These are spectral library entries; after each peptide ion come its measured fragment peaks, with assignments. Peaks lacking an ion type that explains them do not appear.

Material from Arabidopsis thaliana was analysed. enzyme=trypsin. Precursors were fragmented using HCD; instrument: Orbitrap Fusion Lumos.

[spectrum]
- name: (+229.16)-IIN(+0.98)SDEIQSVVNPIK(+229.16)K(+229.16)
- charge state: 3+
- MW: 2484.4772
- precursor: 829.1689
203.067 [38] = internal-N(+0.98)S
214.118 [36] = internal-VN
230.170 [506] = cleaved tag
311.172 [38] = internal-VNP
315.259 [132] = a1
332.108 [58] = internal-SDE
343.255 [404] = b1
376.276 [340] = y1
428.343 [64] = a2
445.196 [41] = internal-SDEI
447.138 [77] = internal-N(+0.98)SDE
456.338 [424] = b2
472.339 [656] = y4(2+)
520.851 [37] = y5-17(2+)
529.361 [491] = y5(2+)
571.366 [813] = b3
578.895 [304] = y6(2+)
628.428 [112] = y7(2+)
658.400 [92] = b4
671.945 [154] = y8(2+)
733.536 [208] = y2
735.973 [65] = y9(2+)
773.425 [285] = b5
792.519 [56] = y10(2+)
823.162 [116] = precursor-18(3+)
823.493 [348] = precursor-17(3+)
846.617 [139] = y3
857.036 [98] = y11(2+)
902.468 [841] = b6
943.671 [1000] = y4
949.558 [63] = y13-17(2+)
958.070 [332] = y13(2+)
958.570 [439] = y13(2+) 13C
1040.687 [68] = y5-17
1055.610 [135] = b15(2+)
1057.714 [622] = y5
1072.123 [195] = y15(2+)
1143.611 [171] = b8
1156.784 [384] = y6
1212.633 [278] = b9-18
1230.640 [171] = b9
1255.849 [99] = y7
1311.698 [114] = b10-18
1329.703 [86] = b10
1342.881 [154] = y8
1428.773 [112] = b11
1542.818 [111] = b12
Confidence: very strong